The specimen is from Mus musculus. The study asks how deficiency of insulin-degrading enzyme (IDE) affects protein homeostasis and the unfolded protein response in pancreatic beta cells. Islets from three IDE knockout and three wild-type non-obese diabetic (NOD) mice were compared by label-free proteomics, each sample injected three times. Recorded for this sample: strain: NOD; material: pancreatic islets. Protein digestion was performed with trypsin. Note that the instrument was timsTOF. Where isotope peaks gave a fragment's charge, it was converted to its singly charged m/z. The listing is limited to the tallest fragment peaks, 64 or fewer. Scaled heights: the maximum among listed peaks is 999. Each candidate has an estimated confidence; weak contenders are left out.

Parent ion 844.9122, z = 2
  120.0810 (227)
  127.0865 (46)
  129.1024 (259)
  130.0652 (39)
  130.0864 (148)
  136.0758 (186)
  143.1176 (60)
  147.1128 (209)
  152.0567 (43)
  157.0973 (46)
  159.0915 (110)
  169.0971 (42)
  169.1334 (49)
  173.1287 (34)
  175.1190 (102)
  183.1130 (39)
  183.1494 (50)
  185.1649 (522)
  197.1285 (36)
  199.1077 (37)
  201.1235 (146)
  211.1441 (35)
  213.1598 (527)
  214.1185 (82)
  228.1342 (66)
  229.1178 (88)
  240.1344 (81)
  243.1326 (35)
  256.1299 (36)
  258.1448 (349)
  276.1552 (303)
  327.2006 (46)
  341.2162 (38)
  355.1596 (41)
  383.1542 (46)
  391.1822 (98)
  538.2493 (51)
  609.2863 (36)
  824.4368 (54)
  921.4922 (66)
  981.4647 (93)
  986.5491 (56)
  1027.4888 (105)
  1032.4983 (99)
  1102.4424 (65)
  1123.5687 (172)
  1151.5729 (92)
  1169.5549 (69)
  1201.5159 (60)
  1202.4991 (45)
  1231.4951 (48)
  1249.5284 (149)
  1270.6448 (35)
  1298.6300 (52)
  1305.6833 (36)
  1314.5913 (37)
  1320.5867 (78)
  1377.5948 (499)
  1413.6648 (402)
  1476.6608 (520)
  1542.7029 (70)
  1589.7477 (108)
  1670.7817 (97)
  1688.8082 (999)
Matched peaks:
y1 147.1128
y2 276.1552
y3 391.1822
y4 538.2493
y5 609.2863
y10 1249.5284
y12 1377.5948
y13 1476.6608
y14 1589.7477
b2 213.1598
b9 981.4647
b11 1151.5729
b12 1298.6300
b13 1413.6648
b14 1542.7029
y1-H2O 129.1024
y1-NH3 130.0864
y2-H2O 258.1448
a2 185.1649
a11 1123.5687
a12 1270.6448
parent 1688.8082
internal VG 157.0973
internal VGA 228.1342
internal LVGA 341.2162
imm F 120.0810
Suggested sequence: VLVGANFEEVAFDEK plus a sodium ion in place of a proton (+21.982 Da), site not determined (0.90)
Protein match: Protein disulfide-isomerase (P4hb, P09103); Position in protein: 373-387; Neutral mass: 1687.810 Da